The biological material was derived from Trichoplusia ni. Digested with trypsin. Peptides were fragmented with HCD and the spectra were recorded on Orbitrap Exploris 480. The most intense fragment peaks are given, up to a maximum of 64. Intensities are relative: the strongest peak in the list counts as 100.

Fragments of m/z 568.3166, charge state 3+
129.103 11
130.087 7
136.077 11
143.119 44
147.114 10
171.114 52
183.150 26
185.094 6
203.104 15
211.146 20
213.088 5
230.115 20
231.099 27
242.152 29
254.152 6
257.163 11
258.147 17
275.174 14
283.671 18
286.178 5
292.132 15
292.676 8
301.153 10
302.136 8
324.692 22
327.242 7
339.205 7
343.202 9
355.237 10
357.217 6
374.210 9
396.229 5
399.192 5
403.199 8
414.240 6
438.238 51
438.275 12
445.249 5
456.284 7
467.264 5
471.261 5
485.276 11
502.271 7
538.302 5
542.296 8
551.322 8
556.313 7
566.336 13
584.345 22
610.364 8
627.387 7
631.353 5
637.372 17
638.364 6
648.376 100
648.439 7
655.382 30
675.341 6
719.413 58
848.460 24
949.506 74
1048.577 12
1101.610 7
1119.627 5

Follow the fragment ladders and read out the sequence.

In neutral form, the 3+ precursor at m/z 568.3166 has a mass of 1701.928 Da.

y series (read from the C-terminus; start 19.018, water plus a proton):
y1 147.114: +128.096 = K
y2 275.174: +128.060 = Q
y3 438.238: +163.064 = Y
y4 551.322: +113.084 = L/I
y5 648.376: +97.054 = P
y6 719.413: +71.037 = A
y7 848.460: +129.047 = E
y8 949.506: +101.046 = T
y9 1048.577: +99.071 = V
From the last y ion to the intact peptide (MH+): 654.36 = a gap, left open

b ions: N-terminus first, starting mass one proton (1.007):
b2 171.114: +170.107 = a gap consistent with A + V, or G + L/I
b3 242.152: +71.038 = A
b4 355.237: +113.085 = L/I
b5 456.284: +101.047 = T
b6 584.345: +128.061 = Q
b7 655.382: +71.037 = A

Reading, N- to C-terminus: <gap 170.107>ALTQAVTEAPLYQK (unresolved stretches are given as masses). Any L could be I.

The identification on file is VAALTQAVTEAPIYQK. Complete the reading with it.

The gap of 170.107 is VA, calculated 170.106.
Whole peptide: calculated 1701.930 Da, measured 1701.928.

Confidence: almost certain, 99%
Marked peaks: 648.376 [y5] | 949.506 [y8] | 719.413 [y6] | 171.114 [b2] | 438.238 [y3] | 143.119 [a2] | 655.382 [b7] | 242.152 [b3] | 231.099 [int(TE)] | 183.150 [int(PI-CO)] | 848.460 [y7] | 324.692 [y5(2+)] | 584.345 [b6] | 230.115 [int(TQ)] | 211.146 [int(PI)] | 258.147 [y2-NH3] | 637.372 [b7-H2O] | 292.132 [int(YQ)] | 203.104 [int(TE-CO)] | 275.174 [y2] | 566.336 [b6-H2O] | 1048.577 [y9] | 438.275 [b5-H2O] | 129.103 [y1-H2O] | 257.163 [y2-H2O] | 136.077 [imm. Y] | 301.153 [int(TQA)] | 147.114 [y1] | 355.237 [b4] | 343.202 [int(LTQ)] | 374.210 [int(PIY)] | 302.136 [int(TEA)] | 551.322 [y4] | 130.087 [y1-NH3] | 1101.610 [y10-H2O] | 456.284 [b5] | 327.242 [a4] | 502.271 [int(PIYQ)] | 627.387 [a7] | 414.240 [int(ALTQ)] | 357.217 [int(AALT)] | 445.249 [int(APIY)] | 399.192 [int(TEAP)] | 213.088 [int(TE-H2O)] | 631.353 [y5-NH3] | 286.178 [int(ALT)]